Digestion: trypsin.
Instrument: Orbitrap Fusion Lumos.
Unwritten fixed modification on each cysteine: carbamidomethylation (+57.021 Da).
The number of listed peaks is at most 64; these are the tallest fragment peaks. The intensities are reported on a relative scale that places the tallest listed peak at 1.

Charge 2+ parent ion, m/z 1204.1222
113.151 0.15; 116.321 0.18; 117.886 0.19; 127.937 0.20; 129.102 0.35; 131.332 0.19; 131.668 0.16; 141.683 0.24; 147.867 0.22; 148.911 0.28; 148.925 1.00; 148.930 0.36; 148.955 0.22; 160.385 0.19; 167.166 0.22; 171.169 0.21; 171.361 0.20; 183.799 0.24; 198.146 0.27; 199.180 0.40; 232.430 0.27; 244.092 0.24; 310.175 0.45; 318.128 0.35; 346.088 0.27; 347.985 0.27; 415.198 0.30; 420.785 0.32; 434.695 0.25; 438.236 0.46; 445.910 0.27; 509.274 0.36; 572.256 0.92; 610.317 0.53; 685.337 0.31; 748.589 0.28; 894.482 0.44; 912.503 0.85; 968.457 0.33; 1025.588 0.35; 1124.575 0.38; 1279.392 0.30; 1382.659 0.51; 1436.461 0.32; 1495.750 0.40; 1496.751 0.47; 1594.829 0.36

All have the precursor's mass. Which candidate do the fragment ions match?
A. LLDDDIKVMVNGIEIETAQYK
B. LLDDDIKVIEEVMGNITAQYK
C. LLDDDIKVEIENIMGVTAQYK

The answer is B.

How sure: confident
Peak identities: 129.102 y1-18 | 199.180 a2 | 310.175 y2 | 346.088 internal-DDD | 438.236 y3 | 509.274 y4 | 572.256 b5 | 610.317 y5 | 685.337 b6 | 894.482 y8 | 912.503 b8 | 1025.588 b9 | 1124.575 y10 | 1382.659 y12 | 1495.750 y13 | 1496.751 b13-17 | 1594.829 y14